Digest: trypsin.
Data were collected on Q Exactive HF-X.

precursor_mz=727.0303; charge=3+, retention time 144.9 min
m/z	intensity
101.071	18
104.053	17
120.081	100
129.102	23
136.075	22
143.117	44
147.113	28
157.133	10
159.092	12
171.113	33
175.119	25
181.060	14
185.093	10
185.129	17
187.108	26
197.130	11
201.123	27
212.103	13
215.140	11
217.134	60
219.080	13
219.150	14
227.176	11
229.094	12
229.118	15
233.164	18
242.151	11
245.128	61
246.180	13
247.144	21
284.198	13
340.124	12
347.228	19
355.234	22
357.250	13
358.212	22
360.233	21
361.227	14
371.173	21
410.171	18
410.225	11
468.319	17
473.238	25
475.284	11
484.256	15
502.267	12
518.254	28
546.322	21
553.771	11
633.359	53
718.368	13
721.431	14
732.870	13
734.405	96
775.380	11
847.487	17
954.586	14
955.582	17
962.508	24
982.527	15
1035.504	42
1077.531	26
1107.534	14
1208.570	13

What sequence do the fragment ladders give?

Precursor neutral mass is 2178.069 Da (m/z 727.0303, charge state 3+).

y series (read from the C-terminus; start 19.018, water plus a proton):
y1 147.113: +128.095 = K
y2 246.180: +99.067 = V
y3 347.228: +101.048 = T
y4 475.284: +128.056 = Q
y5 546.322: +71.038 = A
y6 633.359: +87.037 = S
y7 734.405: +101.046 = T
y8 847.487: +113.082 = L/I
y9 962.508: +115.021 = D
y10 1077.531: +115.023 = D
y11 1208.570: +131.039 = M
From the end of the y ladder to the whole peptide (MH+): 970.51 = a gap of unknown composition

b fragments, read from the N-terminus, starting with one proton (1.007):
b2 171.113: +170.106 = possibly A + V, or G + L/I (order not shown)
b3 284.198: +113.085 = L/I
b5 502.267: +218.069 = possibly A + M(+15.99), or M + S (order not shown)

b 502.267 plus y 1208.570 differs from the neutral mass plus two protons by 469.25 = a gap of unknown composition

That gives {170.106}L{218.069}{469.25}MDDLTSAQTVK; these steps do not settle the rest. I and L are not distinguished.

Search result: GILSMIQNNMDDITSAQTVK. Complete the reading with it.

- GI: calculated 170.106, observed 170.106
- SM: calculated 218.073, observed 218.069
- IQNN: calculated 469.228, observed 469.25
Total: 2178.066 Da calculated, 2178.069 Da from the precursor.

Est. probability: 99%
Fragment annotation:
- y7, 734.405
- y6, 633.359
- a2, 143.117
- b2, 171.113
- y1, 147.113
- y10, 1077.531
- y9, 962.508
- y1-H2O, 129.102
- y5, 546.322
- y3, 347.228
- imm. Q, 101.071
- imm. M, 104.053
- y8, 847.487
- b5-H2O, 484.256
- b3, 284.198
- y2, 246.180
- y11, 1208.570
- b5, 502.267
- y4, 475.284